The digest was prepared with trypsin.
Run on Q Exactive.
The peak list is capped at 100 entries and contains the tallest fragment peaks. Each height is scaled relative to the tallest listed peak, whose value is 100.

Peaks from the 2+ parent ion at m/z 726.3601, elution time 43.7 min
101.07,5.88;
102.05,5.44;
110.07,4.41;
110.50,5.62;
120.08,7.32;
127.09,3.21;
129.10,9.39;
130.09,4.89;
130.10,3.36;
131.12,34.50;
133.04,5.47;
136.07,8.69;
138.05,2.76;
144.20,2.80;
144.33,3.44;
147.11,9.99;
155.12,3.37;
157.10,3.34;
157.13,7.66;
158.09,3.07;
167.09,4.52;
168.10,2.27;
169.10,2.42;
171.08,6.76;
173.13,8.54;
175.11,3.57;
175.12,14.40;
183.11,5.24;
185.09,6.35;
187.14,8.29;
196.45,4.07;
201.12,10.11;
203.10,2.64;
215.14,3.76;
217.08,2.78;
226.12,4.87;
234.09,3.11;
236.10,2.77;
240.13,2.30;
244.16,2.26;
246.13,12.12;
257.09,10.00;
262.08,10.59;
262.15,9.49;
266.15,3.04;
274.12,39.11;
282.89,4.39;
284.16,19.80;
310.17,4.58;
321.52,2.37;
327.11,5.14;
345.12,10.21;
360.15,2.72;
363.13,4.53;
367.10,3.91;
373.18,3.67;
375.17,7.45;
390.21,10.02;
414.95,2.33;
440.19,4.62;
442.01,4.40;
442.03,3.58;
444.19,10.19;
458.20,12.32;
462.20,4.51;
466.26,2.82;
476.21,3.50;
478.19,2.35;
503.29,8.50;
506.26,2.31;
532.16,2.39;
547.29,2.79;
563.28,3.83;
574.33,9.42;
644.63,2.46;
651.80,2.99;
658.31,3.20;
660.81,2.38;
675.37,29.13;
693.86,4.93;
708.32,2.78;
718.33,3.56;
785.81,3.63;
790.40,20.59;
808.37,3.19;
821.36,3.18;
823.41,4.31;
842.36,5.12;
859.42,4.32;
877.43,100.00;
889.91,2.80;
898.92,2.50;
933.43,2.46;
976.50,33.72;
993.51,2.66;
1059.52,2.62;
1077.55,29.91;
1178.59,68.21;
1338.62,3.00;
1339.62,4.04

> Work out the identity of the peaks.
{"175.12": "y1", "262.15": "y2", "390.21": "y3", "503.29": "y4", "574.33": "y5", "675.37": "y6", "790.40": "y7", "877.43": "y8", "976.50": "y9", "1077.55": "y10", "1178.59": "y11", "1338.62": "y12", "274.12": "b2", "375.17": "b3", "476.21": "b4", "158.09": "y1-NH3", "373.18": "y3-NH3", "859.42": "y8-H2O", "660.81": "y12-H2O++", "458.20": "b4-H2O", "246.13": "a2", "173.13": "int. TV-CO", "175.11": "int. TT-CO", "183.11": "int. TV-H2O", "185.09": "int. TT-H2O", "201.12": "int. TV", "203.10": "int. TT", "217.08": "int. DT", "234.09": "int. C[Carbamidomethyl]T-CO", "262.08": "int. C[Carbamidomethyl]T", "345.12": "int. C[Carbamidomethyl]TT-H2O", "363.13": "int. C[Carbamidomethyl]TT", "462.20": "int. C[Carbamidomethyl]TTV", "101.07": "immonium Q", "133.04": "immonium C(cam)", "1339.62": "y12 M+1"}

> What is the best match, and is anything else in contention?
IC[Carbamidomethyl]TTVSDTAIQSR (firm)